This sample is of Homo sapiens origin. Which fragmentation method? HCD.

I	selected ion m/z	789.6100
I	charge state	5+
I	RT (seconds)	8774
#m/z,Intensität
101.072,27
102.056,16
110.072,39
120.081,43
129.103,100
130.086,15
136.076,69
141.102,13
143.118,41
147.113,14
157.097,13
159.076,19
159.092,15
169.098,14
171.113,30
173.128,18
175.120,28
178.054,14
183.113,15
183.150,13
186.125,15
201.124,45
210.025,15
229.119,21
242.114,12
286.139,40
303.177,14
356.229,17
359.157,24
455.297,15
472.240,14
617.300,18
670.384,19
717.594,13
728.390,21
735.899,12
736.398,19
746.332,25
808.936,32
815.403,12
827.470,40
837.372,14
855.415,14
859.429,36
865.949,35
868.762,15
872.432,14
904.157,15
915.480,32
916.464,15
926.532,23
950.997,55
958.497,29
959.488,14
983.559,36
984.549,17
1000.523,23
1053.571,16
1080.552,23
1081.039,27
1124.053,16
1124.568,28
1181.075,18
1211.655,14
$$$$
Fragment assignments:
101.07 → immonium Q
102.06 → immonium E
159.08 → b2
175.12 → y1
286.14 → internal GID
303.18 → y3
356.23 → internal KGAV
359.16 → b4
472.24 → b5
617.30 → y6
728.39 → b8
735.90 → y14^2
736.40 → y14^2 iso1
746.33 → y7
827.47 → b9
859.43 → y8
865.95 → y16^2
915.48 → y17^2
926.53 → b10
951.00 → y18^2
958.50 → y9
983.56 → b11
1000.52 → y19^2
1080.55 → y20^2
1124.05 → y21^2
1181.08 → y22^2
1211.66 → b13
Proposed peptide: ASEAIKGAVVGIDLGTTNSC[Carbamidomethyl]VAVMEGKQAKVLENAEGAR
Conf.: 99%
Molecular formula: C165H283N49O58S2; Theoretical neutral mass: 3943.0143 Da; Error: -0.2 ppm; Source protein: Stress-70 protein, mitochondrial (HSPA9, P38646); Location: 47-85; Measured neutral mass: 3943.014 Da; Order taken from the database: A1-S2, E3-A4, K6-A8, I12-D13, L14-T17, M24-E25, G26-K30, N34-E36, G37-A38